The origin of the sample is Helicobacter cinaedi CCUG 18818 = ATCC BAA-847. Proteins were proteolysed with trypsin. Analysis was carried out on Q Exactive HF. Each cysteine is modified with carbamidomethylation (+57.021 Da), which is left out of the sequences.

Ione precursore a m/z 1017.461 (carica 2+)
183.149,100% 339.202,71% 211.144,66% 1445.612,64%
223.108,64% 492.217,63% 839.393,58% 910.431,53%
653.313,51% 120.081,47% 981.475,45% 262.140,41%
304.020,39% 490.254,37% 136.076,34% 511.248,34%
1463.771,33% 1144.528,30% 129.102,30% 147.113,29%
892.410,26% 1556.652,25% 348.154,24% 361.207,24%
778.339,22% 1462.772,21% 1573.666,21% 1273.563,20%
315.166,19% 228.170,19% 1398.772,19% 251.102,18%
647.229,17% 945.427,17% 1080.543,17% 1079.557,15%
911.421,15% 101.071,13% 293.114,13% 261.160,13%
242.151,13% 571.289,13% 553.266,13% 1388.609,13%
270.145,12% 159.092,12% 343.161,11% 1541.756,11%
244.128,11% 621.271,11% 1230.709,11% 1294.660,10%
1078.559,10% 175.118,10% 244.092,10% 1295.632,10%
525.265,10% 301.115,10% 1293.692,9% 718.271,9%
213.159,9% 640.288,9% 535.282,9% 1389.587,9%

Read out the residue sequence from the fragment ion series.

The precursor is at m/z 1017.461, its charge is 2+, and its neutral mass is 2032.907 Da.

y series (read from the C-terminus; start 19.018, water plus a proton):
y1 147.113: +128.095 = K
y2 262.140: +115.027 = D
y3 361.207: +99.067 = V
y4 490.254: +129.047 = E
y5 653.313: +163.059 = Y
y6 839.393: +186.080 = W
y7 910.431: +71.038 = A
y8 981.475: +71.044 = A
y9 1144.528: +163.053 = Y
y10 1273.563: +129.035 = E
y11 1388.609: +115.046 = D
y12 1445.612: +57.003 = G
y13 1573.666: +128.054 = Q
What remains between the final y ion and the whole peptide (MH+)? 460.25 = a stretch that the mass alone does not identify

b ladder (N-terminus first), start = proton (1.007):
b2 251.102: +250.095 = a gap (could be S + Y, in either order)
b3 348.154: +97.052 = P

Across the two ladders, b 348.154 to the complement of y 1573.666: 113.10 = L/I

Partial sequence: <250.095>PLQGDEYAAWYEVDK. L = Leu or Ile.

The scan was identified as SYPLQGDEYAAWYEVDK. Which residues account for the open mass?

- SY: calculated 250.095, observed 250.095
Total: 2032.905 Da calculated, 2032.907 Da from the precursor.

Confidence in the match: near certain, 99%
Marked peaks:
ion	m/z
immonium Q	101.071
y1-H2O	129.102
immonium Y	136.076
y1	147.113
immonium W	159.092
PL-CO internal	183.149
PL internal	211.144
a2	223.108
LQ internal	242.151
y2-H2O	244.128
b2	251.102
y2	262.140
EY internal	293.114
QGD internal	301.115
PLQ internal	339.202
b3	348.154
y3	361.207
y4	490.254
PLQGD internal	511.248
b5-H2O	571.289
PLQGDE internal	640.288
y5	653.313
y13-H2O++	778.339
y6	839.393
y15++	892.410
y7	910.431
y8	981.475
y9	1144.528
y10	1273.563
y11	1388.609
y12	1445.612
y13-NH3	1556.652
y13	1573.666